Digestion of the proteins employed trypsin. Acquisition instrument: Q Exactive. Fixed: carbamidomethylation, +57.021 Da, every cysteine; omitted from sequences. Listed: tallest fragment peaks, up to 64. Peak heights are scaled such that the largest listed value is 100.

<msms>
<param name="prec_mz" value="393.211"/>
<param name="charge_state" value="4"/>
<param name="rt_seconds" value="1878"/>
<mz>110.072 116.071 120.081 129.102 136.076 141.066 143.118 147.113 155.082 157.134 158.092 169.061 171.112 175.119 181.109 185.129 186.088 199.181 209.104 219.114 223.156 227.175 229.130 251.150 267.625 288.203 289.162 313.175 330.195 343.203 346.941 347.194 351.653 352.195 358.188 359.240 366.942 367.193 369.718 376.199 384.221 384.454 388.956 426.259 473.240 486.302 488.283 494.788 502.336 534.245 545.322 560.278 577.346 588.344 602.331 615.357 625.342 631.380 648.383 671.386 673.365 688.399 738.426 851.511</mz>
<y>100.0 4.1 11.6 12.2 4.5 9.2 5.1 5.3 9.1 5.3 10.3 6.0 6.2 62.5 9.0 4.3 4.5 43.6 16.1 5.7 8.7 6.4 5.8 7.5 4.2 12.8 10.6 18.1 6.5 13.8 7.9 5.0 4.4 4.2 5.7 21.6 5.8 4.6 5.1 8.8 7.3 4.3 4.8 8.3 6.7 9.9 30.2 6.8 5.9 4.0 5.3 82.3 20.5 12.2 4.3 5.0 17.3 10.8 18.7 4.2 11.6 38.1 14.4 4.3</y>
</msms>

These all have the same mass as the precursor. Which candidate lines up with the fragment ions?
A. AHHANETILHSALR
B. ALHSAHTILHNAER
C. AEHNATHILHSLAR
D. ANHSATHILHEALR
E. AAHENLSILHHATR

Option D: ANHSATHILHEALR. Tally of matched b and y ions: 5 for A, 2 for B, 2 for C, 13 for D and 1 for E.

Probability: 99%
Identified fragments: 110.072 [immonium H], 157.134 [int(AL-CO)], 158.092 [a2], 169.061 [b2-NH3], 175.119 [y1], 185.129 [int(AL)], 186.088 [b2], 199.181 [int(IL-CO)], 223.156 [int(HI-CO)], 227.175 [int(IL)], 251.150 [int(HI)], 288.203 [y2], 313.175 [y5 2+], 330.195 [y8 3+], 346.941 [y12 4+], 347.194 [y12 4+ M+1], 351.653 [b7-NH3 2+], 352.195 [int(THI)], 359.240 [y3], 369.718 [y6 2+], 388.956 [parent-NH3 4+], 426.259 [y7 2+], 488.283 [y4], 494.788 [y8 2+], 625.342 [y5], 738.426 [y6], 851.511 [y7]